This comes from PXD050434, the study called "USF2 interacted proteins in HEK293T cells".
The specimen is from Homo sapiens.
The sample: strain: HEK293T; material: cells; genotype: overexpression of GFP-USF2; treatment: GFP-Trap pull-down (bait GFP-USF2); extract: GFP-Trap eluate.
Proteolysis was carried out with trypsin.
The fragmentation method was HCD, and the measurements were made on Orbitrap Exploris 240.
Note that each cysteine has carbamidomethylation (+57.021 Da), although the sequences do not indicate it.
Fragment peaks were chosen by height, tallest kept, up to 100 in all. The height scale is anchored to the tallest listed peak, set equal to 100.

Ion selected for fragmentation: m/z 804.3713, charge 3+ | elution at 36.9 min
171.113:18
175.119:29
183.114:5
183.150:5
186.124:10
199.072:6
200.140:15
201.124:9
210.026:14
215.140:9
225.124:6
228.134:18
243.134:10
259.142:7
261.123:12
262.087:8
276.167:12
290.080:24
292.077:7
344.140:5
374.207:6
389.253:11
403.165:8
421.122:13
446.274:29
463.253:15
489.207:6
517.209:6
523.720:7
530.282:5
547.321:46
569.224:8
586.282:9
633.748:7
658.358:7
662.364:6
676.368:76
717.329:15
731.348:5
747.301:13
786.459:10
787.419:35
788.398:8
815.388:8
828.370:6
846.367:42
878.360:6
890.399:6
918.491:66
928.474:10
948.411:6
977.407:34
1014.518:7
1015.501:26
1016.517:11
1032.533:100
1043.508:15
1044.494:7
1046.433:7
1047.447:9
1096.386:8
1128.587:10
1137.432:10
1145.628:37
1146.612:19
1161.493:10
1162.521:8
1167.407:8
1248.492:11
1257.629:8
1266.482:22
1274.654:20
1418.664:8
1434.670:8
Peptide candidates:
1) VAGKDDMEMCELNLEETGLTR (almost certain)
Modified residues: only the fixed ones | Mass error: +4.4 ppm | Explained intensity: 71% | Backbone bonds with an ion: 16 of 20 | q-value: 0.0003 | Taxon: Homo sapiens | Order taken from the database: V1-A2, K4-D6, L14-E15
Fragment annotation: 171.11 -> b2 | 175.12 -> y1 | 186.12 -> y3-18^2 | 200.14 -> a3 | 215.14 -> internal LT | 225.12 -> internal EL-18 | 228.13 -> b3 | 243.13 -> internal EL | 259.14 -> y2-17 | 262.09 -> internal CE-28 | 276.17 -> y2 | 290.08 -> internal CE | 292.08 -> internal MC | 389.25 -> y3 | 403.17 -> internal CEL | 421.12 -> internal EMC | 446.27 -> y4 | 489.21 -> b9^2 | 517.21 -> internal CELN | 547.32 -> y5 | 569.22 -> b10^2 | 586.28 -> b6 | 633.75 -> b11^2 | 658.36 -> y6-18 | 676.37 -> y6 | 717.33 -> b7 | 747.30 -> b13^2 | 846.37 -> b8 | 918.49 -> y8 | 977.41 -> b9 | 1014.52 -> y9-18 | 1015.50 -> y9-17 | 1032.53 -> y9 | 1128.59 -> y10-17 | 1137.43 -> b10 | 1145.63 -> y10 | 1257.63 -> y11-17 | 1266.48 -> b11 | 1274.65 -> y11